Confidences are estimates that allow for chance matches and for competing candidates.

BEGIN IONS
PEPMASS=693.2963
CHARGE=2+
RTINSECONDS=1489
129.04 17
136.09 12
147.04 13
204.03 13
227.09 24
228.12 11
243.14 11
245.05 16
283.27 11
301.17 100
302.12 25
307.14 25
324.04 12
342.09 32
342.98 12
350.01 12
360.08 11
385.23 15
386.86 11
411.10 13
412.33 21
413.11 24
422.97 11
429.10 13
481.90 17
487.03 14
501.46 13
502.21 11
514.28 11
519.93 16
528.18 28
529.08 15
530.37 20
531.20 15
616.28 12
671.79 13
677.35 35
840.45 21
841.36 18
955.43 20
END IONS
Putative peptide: EDDADYFTQPGK (confidence 0.99)
Modifications: none
Molecular formula: C60H84N14O24
Mass error: -0.2 ppm
Matched intensity: 54%
Cleavages seen: 10 of 11
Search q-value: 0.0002
Source protein: Catalase (katA, Q72WJ8)
Residues: 414-425
Neutral mass: 1384.578 Da
Residues whose order the peaks leave open: E1-D2
Marked peaks: y1 = 147.04; y2 = 204.03; y3 = 301.17; y4 = 429.10; y5 = 530.37; y6 = 677.35; y7 = 840.45; y8 = 955.43; b2 = 245.05; b3 = 360.08; y1-H2O = 129.04; b2-H2O = 227.09; b3-H2O = 342.09; b4-H2O = 413.11; b5-H2O = 528.18; Y immonium = 136.09

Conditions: Recorded for this sample: organism: Ruminiclostridium cellulolyticum + Desulfovibrio vulgaris + Methanospirillum hungatei + Methanosaeta concilii; strain: H10 + Hildenborough + JF-1 + GP6; material: cells (quad-culture cell pellet); medium: modified VM medium with 10 g/L cellulose. enzyme=trypsin. Fragmentation: HCD; instrument: LTQ Orbitrap Elite. Fragments were measured at unit resolution, so match them within 0.5 m/z.